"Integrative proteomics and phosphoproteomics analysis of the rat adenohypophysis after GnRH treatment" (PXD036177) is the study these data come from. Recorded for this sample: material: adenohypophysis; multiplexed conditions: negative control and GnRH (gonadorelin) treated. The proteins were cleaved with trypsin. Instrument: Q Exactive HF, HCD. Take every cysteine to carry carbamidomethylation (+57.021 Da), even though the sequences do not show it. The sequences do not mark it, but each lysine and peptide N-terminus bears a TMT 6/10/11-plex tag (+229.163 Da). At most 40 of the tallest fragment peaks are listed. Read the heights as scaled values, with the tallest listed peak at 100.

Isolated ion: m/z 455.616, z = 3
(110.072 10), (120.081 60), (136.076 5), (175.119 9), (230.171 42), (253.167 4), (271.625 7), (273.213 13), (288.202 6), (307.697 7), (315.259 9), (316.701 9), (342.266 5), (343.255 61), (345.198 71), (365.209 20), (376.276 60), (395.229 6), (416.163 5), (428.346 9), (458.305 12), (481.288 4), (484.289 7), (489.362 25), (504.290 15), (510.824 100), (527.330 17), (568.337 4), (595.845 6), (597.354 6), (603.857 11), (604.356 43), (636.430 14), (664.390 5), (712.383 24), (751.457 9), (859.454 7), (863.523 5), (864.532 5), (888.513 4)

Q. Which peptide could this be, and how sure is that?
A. DLRDFLK 0.99

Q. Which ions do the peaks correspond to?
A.
ion	m/z
imm(F)	120.081
cleaved tag	230.171
b3^2	307.697
b1	345.198
b4^2	365.209
y1	376.276
y2	489.362
y6^2	510.824
b3-NH3	597.354
y3	636.430
b4-NH3	712.383
y4	751.457
b5-NH3	859.454